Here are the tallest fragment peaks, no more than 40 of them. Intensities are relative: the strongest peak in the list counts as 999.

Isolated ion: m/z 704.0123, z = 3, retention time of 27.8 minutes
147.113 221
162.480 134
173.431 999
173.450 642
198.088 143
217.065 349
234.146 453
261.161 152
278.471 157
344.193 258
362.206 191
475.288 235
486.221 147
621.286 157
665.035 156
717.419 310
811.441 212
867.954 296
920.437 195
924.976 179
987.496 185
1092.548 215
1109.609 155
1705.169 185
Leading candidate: M[+15.9949]NNNEDRIDKFLELQSK (90%)
Modifications: oxidation on M1
Monoisotopic mass: 2109.0161 Da
Precursor mass error: -0.5 ppm
Bond coverage: 7 of 16
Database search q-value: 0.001
From protein: Transcriptional regulator, repressor-like (CD630_16860, Q186P3)
Location: 1-17
Measured neutral mass: 2109.015 Da
Peak assignments: [(147.11, "y1+"), (198.09, "b2-CH4SO+"), (234.15, "y2+"), (344.19, "y3-H2O+"), (362.21, "y3+"), (475.29, "y4+"), (717.42, "y6+"), (867.95, "y14++"), (924.98, "y15++")]

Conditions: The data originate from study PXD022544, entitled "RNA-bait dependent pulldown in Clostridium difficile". The biological material was derived from Clostridioides difficile 630. Enzyme: trypsin. MS2 spectra: HCD, acquired on Orbitrap Fusion.